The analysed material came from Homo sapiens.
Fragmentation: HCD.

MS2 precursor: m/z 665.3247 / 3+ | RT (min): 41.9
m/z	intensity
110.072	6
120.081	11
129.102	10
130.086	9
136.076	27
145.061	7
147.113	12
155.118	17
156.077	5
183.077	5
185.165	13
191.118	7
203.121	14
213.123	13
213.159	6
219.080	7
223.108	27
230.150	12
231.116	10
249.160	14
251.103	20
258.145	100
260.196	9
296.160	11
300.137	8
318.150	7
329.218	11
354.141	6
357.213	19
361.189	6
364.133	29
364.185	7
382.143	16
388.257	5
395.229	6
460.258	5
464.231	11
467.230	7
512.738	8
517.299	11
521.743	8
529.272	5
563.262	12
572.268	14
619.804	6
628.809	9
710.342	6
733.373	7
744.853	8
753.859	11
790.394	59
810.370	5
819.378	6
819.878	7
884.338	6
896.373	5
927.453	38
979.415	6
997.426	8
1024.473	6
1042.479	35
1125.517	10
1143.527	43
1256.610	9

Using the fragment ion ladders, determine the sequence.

In neutral form, the 3+ precursor at m/z 665.3247 has a mass of 1992.952 Da.

y ladder as read from the C-terminus, with water plus a proton (19.018) as the base:
y1 147.113: +128.095 = K
y2 260.196: +113.083 = L/I
y3 388.257: +128.061 = Q
y4 517.299: +129.042 = E
y6 733.373: +216.074 = a gap consistent with D + T, or E + S
y7 790.394: +57.021 = G
y8 927.453: +137.059 = H
y9 1042.479: +115.026 = a gap consistent with D
y10 1143.527: +101.048 = T
y11 1256.610: +113.083 = L/I
How far from the last y ion to MH+? 737.35 = a gap of unknown composition

b series, N-terminal residue first, counted from a proton (1.007):
b2 145.061: +144.054 = a gap consistent with G + S
b3 258.145: +113.084 = L/I
b4 357.213: +99.068 = V

The complement of y 1256.610 lies 381.14 from b 357.213: a gap of unknown composition

Sequence with mass gaps: {144.054}LV{381.14}LT{115.026}HG{216.074}EQLK. Each L may be isoleucine.

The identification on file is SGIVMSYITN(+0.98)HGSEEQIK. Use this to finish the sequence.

SG accounts for the 144.054 gap (calc. 144.053).
MSY accounts for the 381.14 gap (calc. 381.136).
N(+0.98) accounts for the 115.026 gap (calc. 115.027).
SE accounts for the 216.074 gap (calc. 216.075).
Total: 1992.946 Da calculated, 1992.952 Da from the precursor.

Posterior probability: 99%
Annotated peaks:
m/z 110.072: H immonium
m/z 129.102: y1-H2O
m/z 130.086: y1-NH3
m/z 136.076: Y immonium
m/z 145.061: b2
m/z 147.113: y1
m/z 185.165: IV-CO internal
m/z 203.121: VM-CO internal
m/z 213.159: IV internal
m/z 219.080: MS internal
m/z 223.108: SY-CO internal
m/z 230.150: a3
m/z 231.116: VM internal
m/z 251.103: SY internal
m/z 258.145: b3
m/z 260.196: y2
m/z 300.137: VMS-H2O internal
m/z 318.150: VMS internal
m/z 329.218: a4
m/z 354.141: TN(+0.98)H internal
m/z 357.213: b4
m/z 364.133: MSY-H2O internal
m/z 364.185: SYI internal
m/z 382.143: MSY internal
m/z 388.257: y3
m/z 464.231: y8²⁺
m/z 512.738: y9-H2O²⁺
m/z 517.299: y4
m/z 521.743: y9²⁺
m/z 563.262: y10-H2O²⁺
m/z 572.268: y10²⁺
m/z 619.804: y11-H2O²⁺
m/z 628.809: y11²⁺
m/z 710.342: y12²⁺
m/z 733.373: y6
m/z 744.853: y13-H2O²⁺
m/z 753.859: y13²⁺
m/z 790.394: y7
m/z 810.370: y14-H2O²⁺
m/z 819.378: y14²⁺
m/z 819.878: y14²⁺ iso1
m/z 927.453: y8
m/z 1024.473: y9-H2O
m/z 1042.479: y9
m/z 1125.517: y10-H2O
m/z 1143.527: y10
m/z 1256.610: y11